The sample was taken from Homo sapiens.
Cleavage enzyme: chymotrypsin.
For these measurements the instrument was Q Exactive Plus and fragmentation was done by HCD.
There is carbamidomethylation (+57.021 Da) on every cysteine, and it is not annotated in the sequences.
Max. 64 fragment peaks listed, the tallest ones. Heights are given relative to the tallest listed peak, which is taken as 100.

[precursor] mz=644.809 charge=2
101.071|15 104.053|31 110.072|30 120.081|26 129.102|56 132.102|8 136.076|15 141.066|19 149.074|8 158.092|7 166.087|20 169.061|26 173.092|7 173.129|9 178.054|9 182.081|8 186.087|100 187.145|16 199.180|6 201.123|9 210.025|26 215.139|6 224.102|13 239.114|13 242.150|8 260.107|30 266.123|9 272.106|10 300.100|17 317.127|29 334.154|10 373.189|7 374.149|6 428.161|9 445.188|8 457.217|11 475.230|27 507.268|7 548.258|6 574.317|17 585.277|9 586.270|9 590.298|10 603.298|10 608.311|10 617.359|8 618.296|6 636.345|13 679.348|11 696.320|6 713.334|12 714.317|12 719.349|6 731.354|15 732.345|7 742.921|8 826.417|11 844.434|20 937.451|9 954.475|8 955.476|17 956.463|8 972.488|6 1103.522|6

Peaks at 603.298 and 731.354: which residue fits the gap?
Between the peaks lies a gap of 128.056, matching glutamine (Q), for which the residue mass is 128.059.

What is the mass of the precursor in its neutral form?
1287.603 Da, which is the difference m/z − 1.00728 multiplied by 2.

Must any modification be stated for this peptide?
Negative.

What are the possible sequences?
ANMQLQQHTAF (confident)

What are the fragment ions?
m/z 101.071: imm. Q
m/z 104.053: imm. M
m/z 110.072: imm. H
m/z 120.081: imm. F
m/z 158.092: a2
m/z 166.087: y1
m/z 169.061: b2-NH3
m/z 173.092: int(TA)
m/z 186.087: b2
m/z 239.114: int(HT)
m/z 242.150: int(QL)
m/z 260.107: int(MQ)
m/z 266.123: int(QH)
m/z 300.100: b3-NH3
m/z 317.127: b3
m/z 373.189: int(MQL)
m/z 374.149: int(NMQ)
m/z 428.161: b4-NH3
m/z 445.188: b4
m/z 457.217: y4-H2O
m/z 475.230: y4
m/z 507.268: int(LQQH)
m/z 585.277: y5-H2O
m/z 586.270: y5-NH3
m/z 603.298: y5
m/z 713.334: y6-H2O
m/z 714.317: y6-NH3
m/z 731.354: y6
m/z 826.417: y7-H2O
m/z 844.434: y7
m/z 954.475: y8-H2O
m/z 955.476: y8-NH3
m/z 972.488: y8
m/z 1103.522: y9

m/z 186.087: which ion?
That's b2 at m/z 186.087, in other words the first 2 residues (AN), charge 1+.